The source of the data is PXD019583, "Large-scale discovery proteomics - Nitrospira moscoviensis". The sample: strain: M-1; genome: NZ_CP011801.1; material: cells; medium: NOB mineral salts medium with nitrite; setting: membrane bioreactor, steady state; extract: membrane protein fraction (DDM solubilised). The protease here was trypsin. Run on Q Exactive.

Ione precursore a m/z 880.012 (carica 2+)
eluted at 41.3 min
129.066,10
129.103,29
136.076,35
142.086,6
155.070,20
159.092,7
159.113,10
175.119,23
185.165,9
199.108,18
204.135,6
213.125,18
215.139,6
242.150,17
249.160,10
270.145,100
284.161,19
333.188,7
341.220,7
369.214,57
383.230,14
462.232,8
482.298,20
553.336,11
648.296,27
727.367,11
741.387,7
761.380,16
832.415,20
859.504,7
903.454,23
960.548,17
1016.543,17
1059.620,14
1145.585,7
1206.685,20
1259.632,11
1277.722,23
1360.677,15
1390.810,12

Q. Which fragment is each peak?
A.
m/z 270.145: b2
m/z 369.214: b3
m/z 175.119: y1
m/z 1277.722: y11
m/z 1206.685: y10
m/z 482.298: b4
m/z 242.150: a2
m/z 960.548: y8
m/z 1059.620: y9
m/z 1390.810: y12
m/z 553.336: b5
m/z 341.220: a3
m/z 859.504: y7
m/z 142.086: b1

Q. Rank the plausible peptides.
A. [Formyl]-LQVLAFVTTQLVKDR [90%]

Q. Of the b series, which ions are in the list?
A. b1, b2, b3, b4 and b5.